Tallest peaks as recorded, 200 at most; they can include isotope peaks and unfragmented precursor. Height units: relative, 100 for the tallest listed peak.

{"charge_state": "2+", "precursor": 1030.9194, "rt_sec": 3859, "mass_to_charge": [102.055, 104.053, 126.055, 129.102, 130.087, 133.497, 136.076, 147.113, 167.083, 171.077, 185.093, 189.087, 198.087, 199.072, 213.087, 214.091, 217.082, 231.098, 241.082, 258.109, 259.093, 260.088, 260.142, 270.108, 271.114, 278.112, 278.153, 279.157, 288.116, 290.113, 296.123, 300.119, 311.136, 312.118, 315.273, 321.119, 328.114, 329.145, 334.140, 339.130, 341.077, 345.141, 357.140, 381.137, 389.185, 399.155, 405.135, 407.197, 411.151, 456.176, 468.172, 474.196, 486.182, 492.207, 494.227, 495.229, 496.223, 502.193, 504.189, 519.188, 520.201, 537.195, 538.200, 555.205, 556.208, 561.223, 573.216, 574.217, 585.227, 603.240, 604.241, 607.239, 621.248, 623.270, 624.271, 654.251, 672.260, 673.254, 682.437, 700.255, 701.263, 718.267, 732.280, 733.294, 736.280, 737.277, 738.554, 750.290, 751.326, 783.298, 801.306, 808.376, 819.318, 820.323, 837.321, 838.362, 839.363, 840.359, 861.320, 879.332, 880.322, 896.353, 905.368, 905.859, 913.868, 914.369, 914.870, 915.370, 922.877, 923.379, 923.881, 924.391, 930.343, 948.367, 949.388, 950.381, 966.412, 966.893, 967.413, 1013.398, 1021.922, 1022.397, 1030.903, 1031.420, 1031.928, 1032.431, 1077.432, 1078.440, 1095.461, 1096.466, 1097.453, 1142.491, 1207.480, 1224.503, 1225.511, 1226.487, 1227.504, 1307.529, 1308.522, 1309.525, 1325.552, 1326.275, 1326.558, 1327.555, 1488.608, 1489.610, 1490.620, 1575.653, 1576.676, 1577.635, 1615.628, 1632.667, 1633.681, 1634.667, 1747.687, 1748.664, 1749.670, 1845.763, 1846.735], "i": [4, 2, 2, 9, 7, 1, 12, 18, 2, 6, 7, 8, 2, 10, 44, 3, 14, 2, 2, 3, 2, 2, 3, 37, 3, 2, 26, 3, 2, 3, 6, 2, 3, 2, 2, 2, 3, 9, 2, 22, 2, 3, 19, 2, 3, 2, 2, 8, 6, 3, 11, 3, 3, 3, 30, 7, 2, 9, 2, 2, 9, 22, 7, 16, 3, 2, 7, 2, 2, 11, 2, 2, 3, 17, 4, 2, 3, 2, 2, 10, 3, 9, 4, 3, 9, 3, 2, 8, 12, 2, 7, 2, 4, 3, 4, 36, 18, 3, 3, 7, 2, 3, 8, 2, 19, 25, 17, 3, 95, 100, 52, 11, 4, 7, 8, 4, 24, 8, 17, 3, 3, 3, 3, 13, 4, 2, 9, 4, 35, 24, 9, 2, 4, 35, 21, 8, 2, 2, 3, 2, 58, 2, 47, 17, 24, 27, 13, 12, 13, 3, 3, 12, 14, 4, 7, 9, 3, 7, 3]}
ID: ESPDGSYTEEQSQESEMK
Match probability: 0.99
PTMs: none
Elemental formula: C82H125N21O39S
Precursor error: +3.8 ppm
Share of listed intensity explained: 77%
Species: Homo sapiens
Neutral mass: 2059.824 Da
What each peak is:
a1 102.055
imm. M 104.053
y1-H2O 129.102
y1-NH3 130.087
imm. Y 136.076
y1 147.113
internal SP-H2O 167.083
internal SP 185.093
a2 189.087
b2-H2O 199.072
internal PD 213.087
internal PD isotope 214.091
b2 217.082
internal TE 231.098
internal EE-H2O 241.082
internal EQ 258.109
internal EE 259.093
internal DGS 260.088
y2-H2O 260.142
internal PDG 270.108
internal PDG isotope 271.114
y2 278.153
y2 isotope 279.157
b3-H2O 296.123
internal SPD 300.119
internal EQS 345.141
internal SPDG 357.140
y3-H2O 389.185
y3 407.197
b4-H2O 411.151
b5-H2O 468.172
b5 486.182
y4 494.227
y4 isotope 495.229
internal PDGSY 520.201
b6-H2O 555.205
b6-H2O isotope 556.208
b6 573.216
b6 isotope 574.217
internal PDGSYT 621.248
y5 623.270
y5 isotope 624.271
b7-H2O 718.267
b7 736.280
b7 isotope 737.277
y6 751.326
b8-H2O 819.318
b8-H2O isotope 820.323
b8 837.321
y7 838.362
y7 isotope 839.363
y16-H2O++ 913.868
y16-NH3++ 914.369
y16-NH3++ isotope 914.870
y16-NH3++ 2nd isotope 915.370
y16++ 922.877
y16++ isotope 923.379
y16++ 2nd isotope 923.881
b9-H2O 948.367
y8-NH3 949.388
y8 966.412
y8 isotope 967.413
prec-NH3++ 1022.397
y9 1095.461
y9 isotope 1096.466
y10-NH3 1207.480
y10 1224.503
y10 isotope 1225.511
y11-H2O 1307.529
y11-NH3 1308.522
y11-NH3 isotope 1309.525
y11 1325.552
y11 isotope 1326.558
y11 2nd isotope 1327.555
y12 1488.608
y12 isotope 1489.610
y12 2nd isotope 1490.620
y13 1575.653
y14-NH3 1615.628
y14 1632.667
y14 isotope 1633.681
y15 1747.687

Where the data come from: Sample: Homo sapiens. Protease: trypsin. Peptide fragmentation: HCD.